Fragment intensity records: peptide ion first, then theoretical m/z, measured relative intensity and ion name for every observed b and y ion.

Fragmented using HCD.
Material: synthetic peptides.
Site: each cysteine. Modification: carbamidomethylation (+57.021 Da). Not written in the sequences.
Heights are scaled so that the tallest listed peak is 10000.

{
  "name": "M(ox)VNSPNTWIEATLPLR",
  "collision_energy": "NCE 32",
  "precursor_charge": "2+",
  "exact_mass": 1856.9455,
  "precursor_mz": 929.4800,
  "peak_list": [[175.119,1410,"y1"],[247.111,6699,"b2"],[288.203,233,"y2"],[361.154,3374,"b3"],[385.256,8462,"y3"],[448.186,2864,"b4"],[498.340,2595,"y4"],[599.388,2346,"y5"],[659.282,234,"b6"],[670.425,3892,"y6"],[705.891,1245,"y12++"],[749.407,270,"y13++"],[760.329,260,"b7"],[799.467,6138,"y7"],[912.551,5747,"y8"],[946.409,183,"b8"],[1059.493,179,"b9"],[1098.631,3860,"y9"],[1199.678,2074,"y10"],[1313.721,1158,"y11"],[1410.774,10000,"y12"],[1497.806,2961,"y13"],[1611.849,2549,"y14"],[1710.917,153,"y15"]]
}

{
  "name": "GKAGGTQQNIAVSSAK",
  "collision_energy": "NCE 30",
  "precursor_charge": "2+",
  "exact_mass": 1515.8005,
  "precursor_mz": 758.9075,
  "peak_list": [[147.113,2145,"y1"],[186.124,5605,"b2"],[218.150,2703,"y2"],[257.161,2708,"b3"],[305.182,3052,"y3"],[314.182,1173,"b4"],[371.204,444,"b5"],[392.214,10000,"y4"],[472.251,1361,"b6"],[491.282,3271,"y5"],[513.770,474,"b11++"],[562.320,6343,"y6"],[600.310,595,"b7"],[666.349,2979,"y14++"],[675.404,1683,"y7"],[728.369,711,"b8"],[730.397,1544,"y15++"],[789.446,3010,"y8"],[842.411,691,"b9"],[917.505,3542,"y9"],[955.496,2578,"b10"],[1026.533,2028,"b11"],[1045.564,3289,"y10"],[1125.601,4075,"b12"],[1146.611,1935,"y11"],[1203.633,2505,"y12"],[1212.633,1256,"b13"],[1260.654,6963,"y13"],[1331.691,5415,"y14"],[1370.702,1652,"b15"]]
}

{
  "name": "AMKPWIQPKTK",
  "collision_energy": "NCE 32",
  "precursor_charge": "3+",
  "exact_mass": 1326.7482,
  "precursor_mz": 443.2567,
  "peak_list": [[147.113,983,"y1"],[203.085,850,"b2"],[237.158,870,"y4++"],[248.160,3635,"y2"],[307.660,431,"b5++"],[331.180,245,"b3"],[357.729,41,"y6++"],[364.202,127,"b6++"],[376.255,1183,"y3"],[428.231,494,"b7++"],[428.233,494,"b4"],[450.769,384,"y7++"],[473.308,10000,"y4"],[499.295,4519,"y8++"],[563.343,1747,"y9++"],[591.329,25,"b10++"],[601.367,879,"y5"],[614.312,2598,"b5"],[628.863,128,"y10++"],[714.451,1985,"y6"],[727.396,1080,"b6"],[855.455,72,"b7"],[900.530,1281,"y7"],[997.583,1565,"y8"]]
}

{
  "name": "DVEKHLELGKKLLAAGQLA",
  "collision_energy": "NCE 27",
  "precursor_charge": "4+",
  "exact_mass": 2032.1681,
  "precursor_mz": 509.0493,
  "peak_list": [[203.139,1188,"y2"],[215.103,362,"b2"],[344.145,114,"b3"],[361.695,91,"b6++"],[426.217,655,"b7++"],[426.579,88,"b11+++"],[482.759,478,"b8++"],[501.968,124,"b13+++"],[511.269,117,"b9++"],[525.647,267,"b14+++"],[549.326,580,"b15+++"],[568.333,1292,"b16+++"],[575.317,115,"b10++"],[609.299,157,"b5"],[611.019,10000,"b17+++"],[640.054,338,"y18+++"],[643.377,821,"y7"],[648.714,1245,"b18+++"],[695.906,92,"b12++"],[722.383,161,"b6"],[752.448,240,"b13++"],[787.967,330,"b14++"],[823.485,301,"b15++"],[851.426,197,"b7"],[851.996,365,"b16++"],[916.025,1403,"b17++"]]
}

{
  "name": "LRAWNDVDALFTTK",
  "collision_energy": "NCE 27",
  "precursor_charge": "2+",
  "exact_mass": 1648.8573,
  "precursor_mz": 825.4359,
  "peak_list": [[147.113,10000,"y1"],[248.160,8970,"y2"],[349.208,8740,"y3"],[496.277,3311,"y4"],[521.259,4836,"b9++"],[680.398,3655,"y6"],[894.493,3303,"y8"],[970.474,9829,"b8"],[1041.511,8672,"b9"],[1154.595,9019,"b10"],[1301.664,7959,"b11"],[1503.759,3311,"b13"]]
}

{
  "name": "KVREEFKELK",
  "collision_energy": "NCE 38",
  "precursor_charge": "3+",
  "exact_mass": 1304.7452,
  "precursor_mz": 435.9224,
  "peak_list": [[147.113,10000,"y1"],[228.171,112,"b2"],[257.161,116,"b4++"],[259.171,114,"y4++"],[260.197,5794,"y2"],[321.682,280,"b5++"],[332.705,422,"y5++"],[384.272,492,"b3"],[389.239,1260,"y3"],[395.216,511,"b6++"],[459.264,682,"b7++"],[513.314,420,"b4"],[517.334,833,"y4"],[523.785,858,"b8++"],[539.798,281,"y8++"],[580.327,632,"b9++"],[589.332,1502,"y9++"],[642.357,1424,"b5"],[664.403,192,"y5"],[789.425,4520,"b6"],[793.445,65,"y6"],[917.520,510,"b7"],[922.488,143,"y7"],[1046.563,160,"b8"]]
}